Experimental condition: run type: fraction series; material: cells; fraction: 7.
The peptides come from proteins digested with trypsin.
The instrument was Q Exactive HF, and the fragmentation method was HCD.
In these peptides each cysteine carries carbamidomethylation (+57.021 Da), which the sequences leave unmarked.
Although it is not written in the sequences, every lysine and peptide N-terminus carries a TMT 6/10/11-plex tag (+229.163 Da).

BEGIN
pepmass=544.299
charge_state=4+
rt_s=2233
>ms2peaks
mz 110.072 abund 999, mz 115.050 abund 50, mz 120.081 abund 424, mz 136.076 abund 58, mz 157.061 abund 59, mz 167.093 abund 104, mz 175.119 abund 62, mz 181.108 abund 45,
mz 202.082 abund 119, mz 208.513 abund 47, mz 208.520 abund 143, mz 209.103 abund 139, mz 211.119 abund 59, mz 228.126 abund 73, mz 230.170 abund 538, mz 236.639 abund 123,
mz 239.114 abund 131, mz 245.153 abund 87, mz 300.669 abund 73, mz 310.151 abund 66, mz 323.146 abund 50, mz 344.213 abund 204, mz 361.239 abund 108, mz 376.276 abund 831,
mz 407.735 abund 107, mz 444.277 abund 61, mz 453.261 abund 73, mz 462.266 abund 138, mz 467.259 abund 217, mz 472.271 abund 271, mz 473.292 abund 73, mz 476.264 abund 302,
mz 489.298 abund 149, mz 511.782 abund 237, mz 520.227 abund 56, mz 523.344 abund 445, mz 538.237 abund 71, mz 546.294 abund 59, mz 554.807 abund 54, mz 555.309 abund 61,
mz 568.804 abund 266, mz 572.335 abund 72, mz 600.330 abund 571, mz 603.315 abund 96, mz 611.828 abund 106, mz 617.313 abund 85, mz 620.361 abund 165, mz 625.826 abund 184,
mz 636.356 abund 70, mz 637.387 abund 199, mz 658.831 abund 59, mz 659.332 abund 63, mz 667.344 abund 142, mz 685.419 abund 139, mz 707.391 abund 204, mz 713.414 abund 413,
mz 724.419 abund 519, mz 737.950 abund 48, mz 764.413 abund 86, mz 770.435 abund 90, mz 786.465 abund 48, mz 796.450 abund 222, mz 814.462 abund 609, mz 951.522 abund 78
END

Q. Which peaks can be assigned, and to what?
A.
y(1) 376.276
y(2) 523.344
y(3) 637.387
y(4) 724.419
b(1) 344.213
b(2) 472.271
b(3) 600.330
b(4) 713.414
b(5) 814.462
b(6) 951.522
b(6)++ 476.264
b(7)++ 511.782
b(8)++ 568.804
b(9)++ 625.826
y(3)-NH3 620.361
y(4)-NH3 707.391
b(5)-H2O 796.450
b(6)-H2O++ 467.259
b(9)-NH3++ 617.313
b(10)-H2O++ 667.344
a(2) 444.277
a(3) 572.335
a(4) 685.419
a(5) 786.465
internal HA-CO 181.108
internal SN 202.082
internal HA 209.103
internal TH-CO 211.119
internal TH 239.114
internal THA 310.151
internal HAN 323.146
imm(H) 110.072
imm(F) 120.081
tag ion 230.170

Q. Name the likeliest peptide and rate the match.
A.
* NQQITHANNTVSNFK, almost certain, 99%

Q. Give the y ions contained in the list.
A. y1, y2, y3 and y4.

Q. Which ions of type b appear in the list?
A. b1, b2, b3, b4, b5, b6, b7, b8 and b9.

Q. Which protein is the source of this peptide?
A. Heat shock protein 105 kDa (HSPH1, Q92598), residues 54 to 68.

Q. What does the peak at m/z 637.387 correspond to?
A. The signal at m/z 637.387 corresponds to y(3), namely the last 3 residues (NFK), charge 1+.